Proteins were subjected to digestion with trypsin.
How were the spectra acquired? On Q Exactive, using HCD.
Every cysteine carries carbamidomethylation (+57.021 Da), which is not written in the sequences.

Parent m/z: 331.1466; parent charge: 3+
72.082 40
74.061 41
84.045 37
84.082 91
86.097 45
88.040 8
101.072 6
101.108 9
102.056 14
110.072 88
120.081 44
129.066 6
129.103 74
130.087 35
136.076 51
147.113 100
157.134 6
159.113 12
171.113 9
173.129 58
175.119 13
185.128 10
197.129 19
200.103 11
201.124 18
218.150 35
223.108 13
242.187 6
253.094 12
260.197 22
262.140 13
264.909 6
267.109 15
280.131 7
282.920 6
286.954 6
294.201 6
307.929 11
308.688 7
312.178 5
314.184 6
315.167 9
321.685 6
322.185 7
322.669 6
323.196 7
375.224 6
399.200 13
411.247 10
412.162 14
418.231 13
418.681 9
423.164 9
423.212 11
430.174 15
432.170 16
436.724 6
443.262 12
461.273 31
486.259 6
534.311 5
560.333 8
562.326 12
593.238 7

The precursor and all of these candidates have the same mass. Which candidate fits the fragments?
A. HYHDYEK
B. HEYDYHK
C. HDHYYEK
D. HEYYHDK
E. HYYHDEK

Option D. Matched b and y ions by option: 3 for A, 5 for B, 4 for C, 9 for D and 3 for E.

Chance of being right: 98%
Annotated peaks: 147.113 [y1]; 74.061 [y1 2+]; 262.140 [y2]; 399.200 [y3]; 200.103 [y3 2+]; 267.109 [b2]; 430.174 [b3]; 593.238 [b4]; 423.164 [b6 2+]; 129.103 [y1-H2O]; 130.087 [y1-NH3]; 418.681 [y6-H2O 2+]; 412.162 [b3-H2O]; 84.045 [imm. E-H2O]; 84.082 [imm. K-NH3]; 88.040 [imm. D]; 101.108 [imm. K]; 102.056 [imm. E]; 110.072 [imm. H]; 136.076 [imm. Y]